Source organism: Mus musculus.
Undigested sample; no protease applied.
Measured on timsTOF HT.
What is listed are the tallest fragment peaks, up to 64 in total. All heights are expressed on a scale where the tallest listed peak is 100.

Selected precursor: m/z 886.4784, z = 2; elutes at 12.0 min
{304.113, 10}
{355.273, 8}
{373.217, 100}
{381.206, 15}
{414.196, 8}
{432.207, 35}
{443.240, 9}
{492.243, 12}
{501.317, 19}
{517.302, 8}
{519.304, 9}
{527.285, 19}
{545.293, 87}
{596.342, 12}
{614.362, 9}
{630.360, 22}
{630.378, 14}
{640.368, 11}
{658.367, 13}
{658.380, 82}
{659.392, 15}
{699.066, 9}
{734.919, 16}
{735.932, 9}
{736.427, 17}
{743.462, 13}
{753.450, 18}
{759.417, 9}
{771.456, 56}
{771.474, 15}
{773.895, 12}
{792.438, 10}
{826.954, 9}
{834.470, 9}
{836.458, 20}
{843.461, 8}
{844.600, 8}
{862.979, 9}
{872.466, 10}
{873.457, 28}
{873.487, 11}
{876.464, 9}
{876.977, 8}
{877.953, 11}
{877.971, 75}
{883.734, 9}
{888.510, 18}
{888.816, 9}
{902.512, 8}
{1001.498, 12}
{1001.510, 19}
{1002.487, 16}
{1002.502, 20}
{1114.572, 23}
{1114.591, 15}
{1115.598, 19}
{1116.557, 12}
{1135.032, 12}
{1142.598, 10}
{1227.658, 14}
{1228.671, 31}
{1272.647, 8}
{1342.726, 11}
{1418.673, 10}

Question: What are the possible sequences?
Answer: STDKLIIENQEKPRT
Confidence: very strong

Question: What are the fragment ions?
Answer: 304.113 [b3], 373.217 [y3], 414.196 [b4-18], 432.207 [b4], 492.243 [y8-18^2], 501.317 [y4], 527.285 [b5-18], 545.293 [b5], 630.360 [y5], 630.378 [a6], 640.368 [b6-18], 658.380 [b6], 734.919 [y12^2], 743.462 [a7], 753.450 [b7-18], 771.456 [b7], 792.438 [y13^2], 826.954 [b14^2], 872.466 [y7], 877.971 [precursor-17^2], 1001.498 [y8], 1114.591 [y9], 1115.598 [y9 M+1], 1142.598 [b10], 1227.658 [y10]

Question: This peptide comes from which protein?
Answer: LYR motif-containing protein 4 (Lyrm4, Q8K215), residues 77 to 91.